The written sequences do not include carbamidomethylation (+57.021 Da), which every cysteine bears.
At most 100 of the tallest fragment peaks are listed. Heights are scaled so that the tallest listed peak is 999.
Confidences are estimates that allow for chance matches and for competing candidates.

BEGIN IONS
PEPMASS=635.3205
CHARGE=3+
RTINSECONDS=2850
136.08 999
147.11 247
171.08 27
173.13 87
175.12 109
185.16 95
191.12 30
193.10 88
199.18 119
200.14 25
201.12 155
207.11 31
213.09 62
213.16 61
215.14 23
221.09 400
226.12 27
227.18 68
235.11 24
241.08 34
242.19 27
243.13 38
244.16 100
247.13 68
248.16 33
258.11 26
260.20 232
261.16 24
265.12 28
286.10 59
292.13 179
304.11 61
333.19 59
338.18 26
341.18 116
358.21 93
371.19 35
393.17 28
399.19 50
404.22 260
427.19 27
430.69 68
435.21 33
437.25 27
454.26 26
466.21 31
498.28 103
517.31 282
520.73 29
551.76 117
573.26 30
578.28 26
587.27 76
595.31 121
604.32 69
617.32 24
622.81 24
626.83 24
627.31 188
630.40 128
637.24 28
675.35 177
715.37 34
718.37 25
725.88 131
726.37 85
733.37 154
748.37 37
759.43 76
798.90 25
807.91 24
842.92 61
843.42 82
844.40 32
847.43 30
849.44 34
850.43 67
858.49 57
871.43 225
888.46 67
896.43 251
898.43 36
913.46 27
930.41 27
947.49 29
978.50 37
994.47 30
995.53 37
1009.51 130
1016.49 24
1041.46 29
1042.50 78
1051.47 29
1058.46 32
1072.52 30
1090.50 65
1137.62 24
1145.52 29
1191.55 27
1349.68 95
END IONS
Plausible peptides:
- LKEQMEEQEELIASAR (0.90)
Chemical formula: C79H134N22O30S
Mass error: +2.1 ppm
Explained intensity: 13%
Precursor neutral mass: 1902.940 Da
Stretches of unproven order: L1-K2, E3-Q8, S14-A15
Explained peaks: 175.12 -> y1; 242.19 -> b2; 333.19 -> y3; 371.19 -> b6-H2O++; 404.22 -> y4; 517.31 -> y5; 573.26 -> b9++; 630.40 -> y6; 759.43 -> y7; 1016.49 -> b8; 1145.52 -> b9

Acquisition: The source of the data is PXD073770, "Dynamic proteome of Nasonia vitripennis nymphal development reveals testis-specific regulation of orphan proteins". Sample source (organism): Nasonia vitripennis. The protein sample was treated with trypsin for digestion. Instrument = Q Exactive HF.